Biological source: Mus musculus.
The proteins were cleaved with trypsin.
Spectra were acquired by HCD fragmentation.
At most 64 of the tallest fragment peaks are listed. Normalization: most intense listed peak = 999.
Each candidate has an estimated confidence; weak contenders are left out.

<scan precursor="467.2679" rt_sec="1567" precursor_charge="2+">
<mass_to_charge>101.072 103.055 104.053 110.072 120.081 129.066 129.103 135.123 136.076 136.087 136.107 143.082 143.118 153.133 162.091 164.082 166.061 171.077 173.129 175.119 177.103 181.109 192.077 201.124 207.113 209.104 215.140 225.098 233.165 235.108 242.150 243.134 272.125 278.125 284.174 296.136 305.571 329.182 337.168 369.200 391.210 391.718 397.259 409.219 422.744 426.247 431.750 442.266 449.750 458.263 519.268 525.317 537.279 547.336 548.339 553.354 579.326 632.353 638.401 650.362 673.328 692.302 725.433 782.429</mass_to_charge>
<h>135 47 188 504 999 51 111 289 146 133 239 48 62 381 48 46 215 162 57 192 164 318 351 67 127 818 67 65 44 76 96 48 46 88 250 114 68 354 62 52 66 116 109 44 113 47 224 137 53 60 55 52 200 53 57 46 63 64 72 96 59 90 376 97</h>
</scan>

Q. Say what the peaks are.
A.
m/z 153.13: y1
m/z 284.17: y2
m/z 397.26: y3
m/z 525.32: y4
m/z 638.40: y5
m/z 725.43: y6
m/z 431.75: y7 2+
m/z 209.10: b2
m/z 296.14: b3
m/z 409.22: b4
m/z 537.28: b5
m/z 650.36: b6
m/z 391.21: b7 2+
m/z 135.12: y1-H2O
m/z 136.11: y1-NH3
m/z 422.74: y7-H2O 2+
m/z 278.13: b3-H2O
m/z 519.27: b5-H2O
m/z 632.35: b6-H2O
m/z 181.11: a2
m/z 458.26: precursor-H2O 2+
m/z 173.13: int. SI-CO
m/z 201.12: int. SI
m/z 225.10: int. HS
m/z 242.15: int. IQ
m/z 329.18: int. SIQ
m/z 442.27: int. SIQI
m/z 101.07: Imm-Q
m/z 104.05: Imm-M
m/z 110.07: Imm-H

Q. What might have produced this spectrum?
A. AHSIQIMK[Label:13C(6)]
Assignment confidence: 0.99
Not ruled out: nothing close

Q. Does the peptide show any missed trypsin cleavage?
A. Missed sites: 0.